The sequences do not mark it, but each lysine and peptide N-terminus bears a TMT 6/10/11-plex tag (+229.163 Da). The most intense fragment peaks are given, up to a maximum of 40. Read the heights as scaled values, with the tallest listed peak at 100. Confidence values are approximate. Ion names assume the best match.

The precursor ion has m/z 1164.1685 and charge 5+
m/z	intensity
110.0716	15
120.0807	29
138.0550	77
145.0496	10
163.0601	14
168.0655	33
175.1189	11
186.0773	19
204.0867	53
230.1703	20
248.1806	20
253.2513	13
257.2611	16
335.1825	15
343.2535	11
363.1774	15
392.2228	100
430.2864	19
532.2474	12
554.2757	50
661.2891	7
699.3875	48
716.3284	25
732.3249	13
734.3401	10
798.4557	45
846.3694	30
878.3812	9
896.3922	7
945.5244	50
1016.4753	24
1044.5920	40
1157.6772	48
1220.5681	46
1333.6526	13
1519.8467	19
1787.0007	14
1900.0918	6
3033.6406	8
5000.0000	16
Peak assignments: nothing assigned
Peptide: unknown
Neutral mass: 5815.806 Da

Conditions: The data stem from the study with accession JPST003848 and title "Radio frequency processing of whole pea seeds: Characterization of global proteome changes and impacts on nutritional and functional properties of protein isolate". Taxonomy: Lathyrus oleraceus subsp. oleraceus. Sample conditions: material: seed protein isolate. Digestion protease: trypsin. MS used: Q Exactive.